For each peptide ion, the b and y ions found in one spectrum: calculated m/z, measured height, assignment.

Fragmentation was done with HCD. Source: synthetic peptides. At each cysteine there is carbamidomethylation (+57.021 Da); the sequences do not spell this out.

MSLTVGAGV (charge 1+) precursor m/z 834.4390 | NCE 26
118.086	9	y1
175.108	89	y2
219.080	83	b2
246.145	90	y3
303.166	290	y4
332.164	167	b3
402.235	999	y5
433.212	589	b4
503.282	559	y6
532.280	509	b5
589.301	290	b6
616.366	162	y7
660.339	479	b7
703.398	20	y8
717.360	227	b8

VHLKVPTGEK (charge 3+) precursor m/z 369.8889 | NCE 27
147.113	165	y1
237.135	675	b2
239.660	154	b4²⁺
266.142	855	y5²⁺
276.155	35	y2
289.195	150	b5²⁺
315.676	27	y6²⁺
333.177	254	y3
337.721	26	b6²⁺
350.219	367	b3
379.724	55	y7²⁺
388.245	13	b7²⁺
416.756	9	b8²⁺
434.225	450	y4
436.266	144	y8²⁺
478.314	234	b4
481.277	31	b9²⁺
504.795	278	y9²⁺
531.277	999	y5
577.382	122	b5
630.346	242	y6
758.441	91	y7
832.504	4	b8
871.525	26	y8

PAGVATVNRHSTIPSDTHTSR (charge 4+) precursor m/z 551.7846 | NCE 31
169.097	368	b2
175.119	69	y1
226.119	219	b3
250.632	96	y4²⁺
262.151	57	y2
301.156	432	y5²⁺
325.187	137	b4
363.199	136	y3
364.197	68	b11³⁺
396.224	73	b5
397.879	86	b12³⁺
450.712	900	y8²⁺
498.918	61	y13³⁺
500.258	129	y4
507.254	128	y9²⁺
536.933	85	y14³⁺
545.791	76	b11²⁺
596.315	222	b12²⁺
601.294	144	y11²⁺
601.305	144	y5
603.638	79	y16³⁺
627.317	342	y17³⁺
652.857	146	b13²⁺
660.340	120	y18³⁺
679.347	528	y19³⁺
703.026	457	y20³⁺
716.332	132	y6
802.413	242	b16²⁺
803.364	176	y7
900.417	999	y8
904.954	75	y16²⁺
940.472	183	y17²⁺

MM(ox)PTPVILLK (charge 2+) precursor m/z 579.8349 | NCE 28
147.113	215	y1
260.197	36	y2
279.083	279	b2
373.281	32	y3
440.797	38	y8²⁺
514.315	66	y9²⁺
682.486	134	y6
786.389	40	b7
880.587	999	y8

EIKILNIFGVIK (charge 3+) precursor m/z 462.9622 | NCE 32
147.113	378	y1
260.197	532	y2
282.181	67	y5²⁺
356.224	30	b6²⁺
359.265	77	y3
371.229	24	b3
416.287	936	y4
452.287	127	y8²⁺
484.313	85	b4
563.355	999	y5
572.876	30	y10²⁺
597.397	60	b5
711.440	124	b6
790.482	122	y7
824.524	37	b7
903.566	40	y8
1016.650	22	y9

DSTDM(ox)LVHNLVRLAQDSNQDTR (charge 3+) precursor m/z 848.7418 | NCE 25
175.119	107	y1
276.167	967	y2
652.321	136	y11²⁺
679.260	111	b6
699.346	234	b12²⁺
720.327	220	y6
755.888	140	b13²⁺
758.397	121	y13²⁺
791.406	346	b14²⁺
815.419	374	y14²⁺
855.436	142	b15²⁺
883.948	831	y15²⁺
912.949	247	b16²⁺
915.388	103	b8
933.482	759	y16²⁺
990.024	323	y17²⁺
1077.516	180	b19²⁺
1121.056	153	y19²⁺
1135.029	999	b20²⁺
1171.579	113	y20²⁺

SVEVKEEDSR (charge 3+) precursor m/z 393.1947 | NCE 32
175.119	159	y1
187.108	155	b2
189.093	15	y3²⁺
262.151	999	y2
377.178	99	y3
382.183	232	y6²⁺
431.717	51	y7²⁺
496.238	40	y8²⁺
506.221	218	y4
545.772	19	y9²⁺
635.263	693	y5
763.358	343	y6

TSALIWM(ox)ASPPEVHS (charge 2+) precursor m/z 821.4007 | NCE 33
189.087	32	b2
243.109	209	y2
260.124	417	b3
342.177	64	y3
373.208	380	b4
471.220	16	y4
486.292	78	b5
568.273	119	y5
578.758	25	y10²⁺
665.325	999	y6
672.372	42	b6
752.357	198	y7
819.407	16	b7
823.394	153	y8
890.444	14	b8
970.430	123	y9
977.476	9	b9
1156.509	211	y10
1269.593	49	y11

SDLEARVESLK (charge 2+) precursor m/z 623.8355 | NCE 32
147.113	679	y1
203.066	174	b2
260.197	161	y2
316.150	146	b3
347.229	284	y3
386.203	12	b7²⁺
401.743	186	y7²⁺
445.193	94	b4
450.725	25	b8²⁺
466.264	71	y8²⁺
476.271	55	y4
494.241	48	b9²⁺
522.806	999	y9²⁺
575.340	58	y5
580.320	140	y10²⁺
672.331	119	b6
731.441	50	y6
771.400	54	b7
802.478	429	y7
900.442	350	b8
931.521	250	y8
987.474	501	b9
1044.605	83	y9
1100.558	499	b10
1159.632	14	y10

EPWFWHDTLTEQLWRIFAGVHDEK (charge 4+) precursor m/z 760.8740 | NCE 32
147.113	86	y1
227.103	42	b2
264.624	53	y4²⁺
276.155	361	y2
342.669	60	y6²⁺
391.182	181	y3
528.241	311	y4
586.315	76	y10²⁺
610.316	73	y15³⁺
679.354	508	y11²⁺
684.331	231	y6
735.896	512	y12²⁺
755.368	215	y7
765.722	475	y19³⁺
799.926	652	y13²⁺
827.749	285	y20³⁺
864.447	460	y14²⁺
876.771	307	y21³⁺
902.437	92	y8
914.971	999	y15²⁺
938.798	203	y22³⁺
971.513	143	y16²⁺
1022.037	161	y17²⁺
1079.550	211	y18²⁺
1148.079	81	y19²⁺

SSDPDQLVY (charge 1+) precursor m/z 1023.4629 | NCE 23
281.150	2	y2
290.098	6	b3
387.151	4	b4
394.234	2	y3
502.178	10	b5
522.292	24	y4
630.237	168	b6
734.372	172	y6
743.321	698	b7
842.389	999	b8
849.399	37	y7